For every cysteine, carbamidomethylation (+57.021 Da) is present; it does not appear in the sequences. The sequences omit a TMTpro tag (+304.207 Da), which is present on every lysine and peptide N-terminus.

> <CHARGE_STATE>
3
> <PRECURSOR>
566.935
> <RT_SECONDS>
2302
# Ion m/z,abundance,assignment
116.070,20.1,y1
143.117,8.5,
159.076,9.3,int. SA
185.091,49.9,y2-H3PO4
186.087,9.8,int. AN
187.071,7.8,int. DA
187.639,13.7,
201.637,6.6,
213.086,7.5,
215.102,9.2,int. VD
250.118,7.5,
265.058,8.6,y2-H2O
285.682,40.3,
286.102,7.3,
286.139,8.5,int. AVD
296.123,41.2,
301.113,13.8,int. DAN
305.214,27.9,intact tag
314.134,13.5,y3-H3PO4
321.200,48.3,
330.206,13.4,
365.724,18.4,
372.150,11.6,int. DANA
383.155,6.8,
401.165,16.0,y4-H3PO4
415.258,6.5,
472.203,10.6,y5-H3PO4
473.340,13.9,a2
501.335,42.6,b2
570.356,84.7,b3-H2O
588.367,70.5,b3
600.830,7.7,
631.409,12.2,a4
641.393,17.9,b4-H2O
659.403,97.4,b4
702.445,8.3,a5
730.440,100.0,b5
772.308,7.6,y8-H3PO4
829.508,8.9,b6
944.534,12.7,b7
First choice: PVSAAVDANASES[Phospho]P (strong, 95%)
PTMs: phosphorylation on S13 | Calculated mass: 1697.7834 Da | Intensity explained: 75% | Bonds covered: 7 of 13 | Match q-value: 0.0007 | Protein match: Golgi reassembly-stacking protein 2 (GORASP2, Q9H8Y8) | Precursor neutral mass: 1697.783 Da

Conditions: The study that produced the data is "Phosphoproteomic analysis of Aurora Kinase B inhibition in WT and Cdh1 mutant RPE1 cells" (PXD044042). The sample was sourced from Homo sapiens. Conditions of this sample: strain: RPE1; material: cells; tmt mix: wild type and Cdh1 mutant, barasertib and untreated. Proteolysis: trypsin. Instrument and fragmentation method: Orbitrap Eclipse, HCD.